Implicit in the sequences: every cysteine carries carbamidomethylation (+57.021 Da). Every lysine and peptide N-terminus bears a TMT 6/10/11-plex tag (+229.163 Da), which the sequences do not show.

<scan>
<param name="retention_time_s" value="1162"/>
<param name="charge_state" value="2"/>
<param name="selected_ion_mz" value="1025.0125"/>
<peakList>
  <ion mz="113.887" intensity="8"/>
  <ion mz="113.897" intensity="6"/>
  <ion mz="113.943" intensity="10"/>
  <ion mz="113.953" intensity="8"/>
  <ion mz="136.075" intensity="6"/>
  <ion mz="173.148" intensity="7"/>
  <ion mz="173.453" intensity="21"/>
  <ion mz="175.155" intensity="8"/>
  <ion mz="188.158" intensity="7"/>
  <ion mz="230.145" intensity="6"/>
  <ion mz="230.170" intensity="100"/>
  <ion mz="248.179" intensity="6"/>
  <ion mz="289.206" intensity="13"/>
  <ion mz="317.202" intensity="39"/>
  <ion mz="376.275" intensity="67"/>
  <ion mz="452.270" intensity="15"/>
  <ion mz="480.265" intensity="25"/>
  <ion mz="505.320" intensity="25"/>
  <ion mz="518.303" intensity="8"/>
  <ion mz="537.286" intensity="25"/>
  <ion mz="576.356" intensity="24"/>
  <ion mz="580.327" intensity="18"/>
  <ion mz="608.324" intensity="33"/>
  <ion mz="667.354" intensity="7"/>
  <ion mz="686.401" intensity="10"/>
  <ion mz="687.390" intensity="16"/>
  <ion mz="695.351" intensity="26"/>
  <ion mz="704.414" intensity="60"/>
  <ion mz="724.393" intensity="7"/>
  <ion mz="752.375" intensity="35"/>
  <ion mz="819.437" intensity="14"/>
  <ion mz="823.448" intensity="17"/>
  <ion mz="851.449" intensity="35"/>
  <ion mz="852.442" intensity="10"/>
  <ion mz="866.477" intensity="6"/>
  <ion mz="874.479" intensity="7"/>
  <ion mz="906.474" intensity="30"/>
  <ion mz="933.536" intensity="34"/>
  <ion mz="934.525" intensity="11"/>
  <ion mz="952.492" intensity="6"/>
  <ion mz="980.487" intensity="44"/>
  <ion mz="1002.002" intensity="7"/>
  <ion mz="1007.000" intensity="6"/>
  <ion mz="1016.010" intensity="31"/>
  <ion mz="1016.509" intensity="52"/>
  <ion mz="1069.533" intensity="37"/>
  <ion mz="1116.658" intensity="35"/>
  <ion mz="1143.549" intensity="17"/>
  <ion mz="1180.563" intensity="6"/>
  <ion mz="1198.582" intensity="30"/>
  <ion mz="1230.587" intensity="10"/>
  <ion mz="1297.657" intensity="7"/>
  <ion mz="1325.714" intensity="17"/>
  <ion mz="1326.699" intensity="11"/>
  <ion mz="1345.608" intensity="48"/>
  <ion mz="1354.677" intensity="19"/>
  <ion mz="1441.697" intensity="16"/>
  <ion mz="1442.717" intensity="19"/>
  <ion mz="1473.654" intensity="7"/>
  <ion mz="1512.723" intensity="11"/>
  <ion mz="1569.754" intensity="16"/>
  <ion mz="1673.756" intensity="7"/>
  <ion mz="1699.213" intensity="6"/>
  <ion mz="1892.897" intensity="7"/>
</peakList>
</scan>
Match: SYGASGVEYSDQAEK - 0.99
Modified residues: only the fixed ones | Monoisotopic mass: 2048.0104 Da | Precursor mass error: +0.0 ppm | Intensity explained: 78% | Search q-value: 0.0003 | Order not shown by the fragments: none
Peak annotations:
ion	m/z
y1	376.28
y2	505.32
y3	576.36
y4	704.41
y5	819.44
y6	906.47
y7	1069.53
y8	1198.58
y9	1297.66
y10	1354.68
y11	1441.70
y12	1512.72
y13	1569.75
b1	317.20
b2	480.27
b3	537.29
b4	608.32
b5	695.35
b6	752.38
b7	851.45
b8	980.49
b9	1143.55
b10	1230.59
b11	1345.61
b12	1473.65
b14	1673.76
y4-H2O	686.40
y4-NH3	687.39
y8-H2O	1180.56
a1	289.21
a2	452.27
a4	580.33
a7	823.45
a8	952.49
p-H2O²⁺	1016.01
p-NH3²⁺	1016.51
Imm-Y	136.08
intact tag	230.17

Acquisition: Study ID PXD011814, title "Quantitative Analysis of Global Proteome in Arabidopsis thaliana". Organism(s): Arabidopsis thaliana. Experimental condition: material: seedling. The peptides result from digestion with trypsin. These are HCD spectra acquired on Q Exactive.